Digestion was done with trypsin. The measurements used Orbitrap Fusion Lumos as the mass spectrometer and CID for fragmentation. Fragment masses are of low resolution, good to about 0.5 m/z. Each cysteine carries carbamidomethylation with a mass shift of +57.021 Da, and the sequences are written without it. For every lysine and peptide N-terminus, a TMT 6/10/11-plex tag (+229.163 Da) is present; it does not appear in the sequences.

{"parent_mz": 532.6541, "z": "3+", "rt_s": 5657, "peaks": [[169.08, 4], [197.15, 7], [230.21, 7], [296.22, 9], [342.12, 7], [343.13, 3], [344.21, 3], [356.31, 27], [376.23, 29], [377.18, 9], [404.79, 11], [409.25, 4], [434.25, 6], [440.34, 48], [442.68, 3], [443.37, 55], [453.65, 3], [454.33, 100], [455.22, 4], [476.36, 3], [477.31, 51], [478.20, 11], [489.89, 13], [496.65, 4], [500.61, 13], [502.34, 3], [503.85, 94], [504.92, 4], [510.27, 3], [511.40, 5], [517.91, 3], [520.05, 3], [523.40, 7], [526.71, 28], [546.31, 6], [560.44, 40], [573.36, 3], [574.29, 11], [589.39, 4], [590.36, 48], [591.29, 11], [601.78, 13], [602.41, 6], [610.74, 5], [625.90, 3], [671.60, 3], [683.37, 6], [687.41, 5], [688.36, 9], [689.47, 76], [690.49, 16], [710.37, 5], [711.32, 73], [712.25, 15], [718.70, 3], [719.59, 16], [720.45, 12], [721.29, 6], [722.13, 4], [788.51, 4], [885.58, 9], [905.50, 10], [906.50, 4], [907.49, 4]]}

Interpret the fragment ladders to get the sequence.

The precursor ion at m/z 532.6541 carries charge 3+, so its neutral mass is 1594.940 Da.

y series, reading in from the C-terminus, initial value water plus a proton (19.018):
y1 376.23: +357.21 = K(+229.16)
y2 477.31: +101.08 = T
y3 590.36: +113.05 = L/I
y4 689.47: +99.11 = V
y5 788.51: +99.04 = V
y6 885.58: +97.07 = P
What is left from the last y ion to MH+: 710.37 = residues left unassigned

Here is the b series, read from the N-terminus and starting from a proton (1.007):
b? 574.29: +573.28 = residues left unassigned
b? 711.32: +137.03 = H
b? 907.49: +196.17 = tentatively P + V, order unknown

Together the steps give [gap 573.28]HPVVLTK, with each open stretch written as its mass. Any L could be I.

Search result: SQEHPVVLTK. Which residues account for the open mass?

573.28 = (tmt)-SQE (calculated 573.296)
Total: 1594.945 Da calculated, 1594.940 Da from the precursor.

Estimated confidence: 99%
Peak identities: {"b4 2+": 356.31, "y1": 376.23, "y1 13C": 377.18, "b5 2+": 404.79, "y6 2+": 443.37, "b6 2+": 454.33, "y2": 477.31, "y2 13C": 478.20, "b7 2+": 503.85, "prec-H2O 3+": 526.71, "a3": 546.31, "b8 2+": 560.44, "y3-NH3": 573.36, "b3": 574.29, "y3": 590.36, "y3 13C": 591.29, "b9-H2O 2+": 601.78, "a4": 683.37, "y4": 689.47, "y4 13C": 690.49, "b4": 711.32, "b4 13C": 712.25, "y5": 788.51, "y6": 885.58, "b6": 907.49}